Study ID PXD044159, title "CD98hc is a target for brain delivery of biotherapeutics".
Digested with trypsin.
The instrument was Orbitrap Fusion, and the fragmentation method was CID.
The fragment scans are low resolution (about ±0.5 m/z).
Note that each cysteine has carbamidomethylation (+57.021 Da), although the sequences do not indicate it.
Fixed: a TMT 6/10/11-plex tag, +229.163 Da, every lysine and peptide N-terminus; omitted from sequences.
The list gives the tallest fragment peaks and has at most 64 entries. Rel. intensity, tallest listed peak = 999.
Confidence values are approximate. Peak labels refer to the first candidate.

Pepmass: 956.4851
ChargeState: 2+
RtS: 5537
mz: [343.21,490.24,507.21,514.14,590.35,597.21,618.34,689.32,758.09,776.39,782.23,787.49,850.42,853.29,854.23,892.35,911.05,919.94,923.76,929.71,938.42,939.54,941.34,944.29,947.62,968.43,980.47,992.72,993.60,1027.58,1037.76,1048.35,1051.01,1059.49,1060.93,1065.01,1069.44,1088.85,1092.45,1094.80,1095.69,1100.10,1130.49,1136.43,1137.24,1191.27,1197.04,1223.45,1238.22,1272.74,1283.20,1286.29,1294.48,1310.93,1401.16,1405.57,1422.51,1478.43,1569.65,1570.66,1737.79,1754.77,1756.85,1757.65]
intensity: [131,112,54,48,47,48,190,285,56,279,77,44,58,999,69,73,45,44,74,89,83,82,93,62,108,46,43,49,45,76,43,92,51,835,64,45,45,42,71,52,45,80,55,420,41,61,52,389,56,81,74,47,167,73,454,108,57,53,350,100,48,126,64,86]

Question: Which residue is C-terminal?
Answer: Arginine, symbol R.

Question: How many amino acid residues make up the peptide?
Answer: A total of 15 residues.

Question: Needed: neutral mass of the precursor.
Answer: Result 1910.956 Da; calc: (m/z − 1.00728) × 2.

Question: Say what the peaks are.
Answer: 597.21 [y4], 782.23 [y6 +GQ], 853.29 [y7 +A], 968.43 [y8 +D], 1136.43 [y10 +PA], 1223.45 [y11 +S], 1294.48 [y12 +A], 1422.51 [y13 +Q], 1569.65 [y14 +F], 343.21 [b1 +I], 490.24 [b2 +F], 618.34 [b3 +Q], 689.32 [b4 +A], 776.39 [b5 +S], 1059.49 [b8 +PAD], 1130.49 [b9 +A], 1737.79 [b14], 1405.57 [y13-NH3], 590.35 [a3], 947.62 [p-H2O^2], 854.23 [y7 iso1], 1137.24 [y10 iso1], 1570.66 [y14 iso1]

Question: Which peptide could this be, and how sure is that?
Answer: IFQASPADAGQYVCR
Est. probability: 99%

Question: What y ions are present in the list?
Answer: y4, y6, y7, y8, y10, y11, y12, y13 and y14.

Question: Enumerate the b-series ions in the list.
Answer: b1, b2, b3, b4, b5, b8, b9 and b14.